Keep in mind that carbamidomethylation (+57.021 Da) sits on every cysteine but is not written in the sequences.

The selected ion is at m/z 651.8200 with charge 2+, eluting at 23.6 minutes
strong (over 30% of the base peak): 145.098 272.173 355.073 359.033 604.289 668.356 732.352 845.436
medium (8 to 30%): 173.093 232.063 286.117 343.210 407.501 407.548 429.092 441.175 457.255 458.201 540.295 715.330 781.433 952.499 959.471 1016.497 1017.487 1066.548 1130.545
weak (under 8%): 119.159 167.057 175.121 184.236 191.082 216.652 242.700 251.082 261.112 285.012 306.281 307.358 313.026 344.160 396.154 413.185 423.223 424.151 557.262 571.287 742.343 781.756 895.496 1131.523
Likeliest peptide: TANGNIQM[Oxidation]NAPR - high
Modified residues: oxidation on M8
Monoisotopic mass: 1301.6146 Da
From protein: Calcium-activated chloride channel regulator 2 (CLCA2, Q9UQC9)
Species: Homo sapiens
Observed mass: 1301.625 Da
Identified fragments: 145.10 -> a(2), 173.09 -> b(2), 175.12 -> y(1), 272.17 -> y(2), 286.12 -> int NGN, 343.21 -> y(3), 344.16 -> b(4), 423.22 -> y(7)++, 441.18 -> b(5)-NH3, 457.26 -> y(4), 458.20 -> b(5), 540.30 -> y(5)-CH4SO, 557.26 -> y(10)-NH3++, 571.29 -> b(6), 604.29 -> y(5), 668.36 -> y(6)-CH4SO, 715.33 -> y(6)-NH3, 732.35 -> y(6), 781.43 -> y(7)-CH4SO, 845.44 -> y(7), 952.50 -> y(9)-CH4SO, 959.47 -> y(8), 1016.50 -> y(9), 1066.55 -> y(10)-CH4SO, 1130.55 -> y(10)

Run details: The sample was sourced from Homo sapiens. Fragmentation used: HCD.